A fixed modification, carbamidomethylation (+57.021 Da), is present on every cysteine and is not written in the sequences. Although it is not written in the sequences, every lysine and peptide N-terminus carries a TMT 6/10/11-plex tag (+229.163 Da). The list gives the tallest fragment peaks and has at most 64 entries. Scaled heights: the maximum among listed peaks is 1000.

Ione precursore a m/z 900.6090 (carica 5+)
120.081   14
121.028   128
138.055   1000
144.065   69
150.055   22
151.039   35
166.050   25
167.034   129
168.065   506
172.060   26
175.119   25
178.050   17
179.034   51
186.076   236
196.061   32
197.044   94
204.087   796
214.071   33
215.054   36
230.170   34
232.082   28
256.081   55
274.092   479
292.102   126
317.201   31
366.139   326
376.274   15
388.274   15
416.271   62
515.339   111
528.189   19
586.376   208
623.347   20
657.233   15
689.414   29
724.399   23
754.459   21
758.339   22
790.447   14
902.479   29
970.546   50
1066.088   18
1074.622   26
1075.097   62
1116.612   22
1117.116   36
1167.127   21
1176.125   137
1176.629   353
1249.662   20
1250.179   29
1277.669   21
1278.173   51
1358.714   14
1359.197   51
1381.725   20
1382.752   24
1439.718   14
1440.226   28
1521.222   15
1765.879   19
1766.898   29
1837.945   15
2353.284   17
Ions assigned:
- y1, 175.119
- y5, 623.347
- y6, 724.399
- b1, 317.201
- b2, 416.271
- b3, 515.339
- b4, 586.376
- b6, 754.459
- b8, 970.546
- a2, 388.274
- HexNAc fragment, 138.055
- HexNAc fragment, 144.065
- HexNAc-2H2O, 168.065
- HexNAc-H2O, 186.076
- HexNAc, 204.087
- NeuAc-H2O, 274.092
- NeuAc, 292.102
- HexHexNAc, 366.139
- Hex2HexNAc, 528.189
- HexHexNAcNeuAc, 657.233
- Y1^2, 1176.125
- Y2^2, 1277.669
- Y3^2, 1358.714
- Y4^2, 1439.718
- imm F, 120.081
- intact tag, 230.170
- Y1^2 iso1, 1176.629
- Y2^2 iso1, 1278.173
- Y4^2 iso1, 1440.226
Suggested sequence: SVVAPATDGGLN[+2350.8304]LTSTFLR - fairly high
Molecular formula: C182[13C]4H305N30[15N]O95; Mass error: -0.1 ppm; Explained intensity: 79%; Bond coverage: 9 of 18; Species: Homo sapiens; Measured neutral mass: 4498.009 Da; Order not fixed by the main ion series: P5-A6, T7-D8, G9-L13, S15-L18

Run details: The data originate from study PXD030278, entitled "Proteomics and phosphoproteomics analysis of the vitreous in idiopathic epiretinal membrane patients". The sample was prepared from Homo sapiens. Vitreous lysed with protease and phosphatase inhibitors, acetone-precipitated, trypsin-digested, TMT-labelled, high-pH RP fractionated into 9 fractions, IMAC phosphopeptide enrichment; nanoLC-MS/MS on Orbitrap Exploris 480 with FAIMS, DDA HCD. Experimental condition: material: vitreous humor. Protease used: trypsin. Fragmentation: HCD; instrument: Orbitrap Exploris 480.